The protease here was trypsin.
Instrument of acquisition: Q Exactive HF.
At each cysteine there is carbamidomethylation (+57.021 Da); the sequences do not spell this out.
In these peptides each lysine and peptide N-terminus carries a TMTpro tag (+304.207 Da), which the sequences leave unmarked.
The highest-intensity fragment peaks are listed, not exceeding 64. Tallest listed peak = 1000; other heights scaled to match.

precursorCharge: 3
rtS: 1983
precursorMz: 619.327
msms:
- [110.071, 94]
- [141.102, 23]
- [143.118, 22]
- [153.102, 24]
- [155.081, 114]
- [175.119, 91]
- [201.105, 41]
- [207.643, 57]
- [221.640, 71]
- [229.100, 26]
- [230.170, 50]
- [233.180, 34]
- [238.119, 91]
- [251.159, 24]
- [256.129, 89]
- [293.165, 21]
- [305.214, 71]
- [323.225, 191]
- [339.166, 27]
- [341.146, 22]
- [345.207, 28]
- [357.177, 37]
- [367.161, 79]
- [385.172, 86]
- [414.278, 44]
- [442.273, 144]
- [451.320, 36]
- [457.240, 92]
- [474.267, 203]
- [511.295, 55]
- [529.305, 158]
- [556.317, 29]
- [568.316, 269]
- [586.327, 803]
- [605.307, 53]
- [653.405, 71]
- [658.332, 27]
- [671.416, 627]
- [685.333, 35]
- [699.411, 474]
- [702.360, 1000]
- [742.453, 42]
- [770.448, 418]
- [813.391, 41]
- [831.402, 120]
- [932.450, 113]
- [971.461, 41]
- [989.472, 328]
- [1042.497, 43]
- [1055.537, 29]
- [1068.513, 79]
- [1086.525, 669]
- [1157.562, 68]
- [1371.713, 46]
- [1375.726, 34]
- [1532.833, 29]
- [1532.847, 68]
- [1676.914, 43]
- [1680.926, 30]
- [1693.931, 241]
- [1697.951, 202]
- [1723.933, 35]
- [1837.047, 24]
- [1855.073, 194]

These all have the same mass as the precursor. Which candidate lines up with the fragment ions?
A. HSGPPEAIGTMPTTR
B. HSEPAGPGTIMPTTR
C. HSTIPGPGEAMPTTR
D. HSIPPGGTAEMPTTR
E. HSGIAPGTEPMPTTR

It is E, HSGIAPGTEPMPTTR. Ion types: b and y; matched: 7 for A, 6 for B, 6 for C, 6 for D and 15 for E.

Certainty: very high, 99%
Assigned peaks:
ion	m/z
y6	702.360
b3	586.327
y10	1086.525
a4	671.416
b4	699.411
b5	770.448
y9	989.472
b3-H2O	568.316
y4	474.267
b2	529.305
b1	442.273
y7	831.402
int(PG)	155.081
y8	932.450
H immonium	110.071
y4-NH3	457.240
y1	175.119
int(PGT-H2O)	238.119
int(PGT)	256.129
int(PGTE)	385.172
y10-H2O	1068.513
b1 2+	221.640
cleaved tag	305.214
y11	1157.562
b2-H2O	511.295
y5	605.307
a1	414.278
a5	742.453
y9-H2O	971.461
y7-H2O	813.391
int(PM-CO)	201.105
y6-NH3	685.333
int(PM)	229.100